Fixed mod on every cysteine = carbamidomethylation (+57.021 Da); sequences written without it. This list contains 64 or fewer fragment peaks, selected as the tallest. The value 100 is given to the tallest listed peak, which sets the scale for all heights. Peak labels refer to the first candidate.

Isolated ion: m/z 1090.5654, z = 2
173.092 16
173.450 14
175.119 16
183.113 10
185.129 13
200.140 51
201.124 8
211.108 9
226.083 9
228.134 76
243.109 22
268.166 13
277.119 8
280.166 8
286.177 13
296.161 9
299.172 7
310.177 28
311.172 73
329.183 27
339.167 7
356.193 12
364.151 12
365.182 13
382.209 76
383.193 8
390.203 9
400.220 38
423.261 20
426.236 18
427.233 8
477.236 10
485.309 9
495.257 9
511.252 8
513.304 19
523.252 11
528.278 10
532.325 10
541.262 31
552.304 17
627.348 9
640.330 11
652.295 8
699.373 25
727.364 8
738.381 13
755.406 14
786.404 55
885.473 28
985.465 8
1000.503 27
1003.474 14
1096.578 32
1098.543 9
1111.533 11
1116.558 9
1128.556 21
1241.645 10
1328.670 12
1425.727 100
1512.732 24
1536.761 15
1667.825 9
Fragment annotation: 173.092 -> internal TA, 183.113 -> internal SI-H2O, 185.129 -> internal AL, 200.140 -> a2, 201.124 -> internal SI, 211.108 -> b2-NH3, 228.134 -> b2, 243.109 -> internal NQ, 268.166 -> internal LTA-H2O, 277.119 -> internal FE, 286.177 -> internal LTA, 299.172 -> internal ALN, 310.177 -> y2, 311.172 -> b3-H2O, 329.183 -> b3, 356.193 -> internal LNQ, 364.151 -> internal SFE, 382.209 -> b4-H2O, 383.193 -> b4-NH3, 390.203 -> internal FEL, 400.220 -> b4, 423.261 -> y3, 426.236 -> internal QPSI, 427.233 -> internal ALNQ, 477.236 -> internal SFEL, 485.309 -> a5, 513.304 -> b5, 541.262 -> internal PSIQD, 552.304 -> y4, 627.348 -> b6, 640.330 -> internal PSIQDV, 699.373 -> y5, 738.381 -> b7-NH3, 755.406 -> b7, 786.404 -> y6, 885.473 -> y7, 1000.503 -> y8, 1111.533 -> y9-NH3, 1128.556 -> y9, 1241.645 -> y10, 1328.670 -> y11, 1425.727 -> y12, 1536.761 -> y13-NH3, 1667.825 -> y14
Candidates: {"NLTALNQPSIQDVSFELYK": 0.99}
Modifications: none | Chemical formula: C98H154N24O32 | Theoretical neutral mass: 2179.1161 Da | Precursor mass error: +0.1 ppm | Matched intensity: 81% | Cleavages seen: 16 of 18 | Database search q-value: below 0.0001 | Protein: Galactose/methyl galactoside import ATP-binding protein MglA (mglA, Q8REE1) | Observed mass: 2179.116 Da | Order not fixed by the main ion series: N1-L2, Y18-K19

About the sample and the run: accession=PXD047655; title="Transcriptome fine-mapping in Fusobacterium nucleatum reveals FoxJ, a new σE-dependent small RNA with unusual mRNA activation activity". Sample origin: Fusobacterium nucleatum subsp. nucleatum ATCC 23726. The proteins underwent trypsin digestion. Spectra were recorded on Orbitrap Fusion using HCD fragmentation.